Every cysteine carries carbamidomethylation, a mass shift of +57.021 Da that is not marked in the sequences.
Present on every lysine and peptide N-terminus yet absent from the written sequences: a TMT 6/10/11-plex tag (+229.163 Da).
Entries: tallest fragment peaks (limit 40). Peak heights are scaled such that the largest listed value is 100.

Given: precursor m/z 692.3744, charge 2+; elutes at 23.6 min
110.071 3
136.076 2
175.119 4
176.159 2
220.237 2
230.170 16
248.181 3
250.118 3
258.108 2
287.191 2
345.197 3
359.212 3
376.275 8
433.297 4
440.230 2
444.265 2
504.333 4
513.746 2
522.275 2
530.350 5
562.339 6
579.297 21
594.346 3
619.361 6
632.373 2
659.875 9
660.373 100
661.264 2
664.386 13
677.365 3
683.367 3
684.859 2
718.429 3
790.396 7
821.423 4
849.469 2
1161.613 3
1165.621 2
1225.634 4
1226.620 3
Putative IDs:
1) GMGSIDAM[+15.9949]K	90%
Chemical formula: C52[13C]8H104N12[15N]2O18S2 | Calculated monoisotopic mass: 1382.7304 Da | Cleavages seen: 3 of 8 | Protein match: Inosine-5'-monophosphate dehydrogenase (guaB, A0A6P1ZEJ9) | Protein positions: 385-393 | Measured neutral mass: 1382.734 Da | Order not shown by the fragments: M2-D6, A7-M8
Matched peaks: 230.170 = intact tag | 287.191 = b1 | 376.275 = y1 | 530.350 = y3-CH4SO | 594.346 = y3 | 660.373 = prec-CH4SO(2+) | 683.367 = prec-H2O(2+) | 790.396 = b6

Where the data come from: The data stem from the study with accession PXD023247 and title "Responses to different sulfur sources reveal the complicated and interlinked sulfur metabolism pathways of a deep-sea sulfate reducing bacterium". The sample analysed here came from Oceanidesulfovibrio marinus. Experimental condition: run type: fraction series; strain: CS1; material: cells. Digestion was done with trypsin. Fragmentation was carried out by HCD, with Q Exactive Plus as the instrument.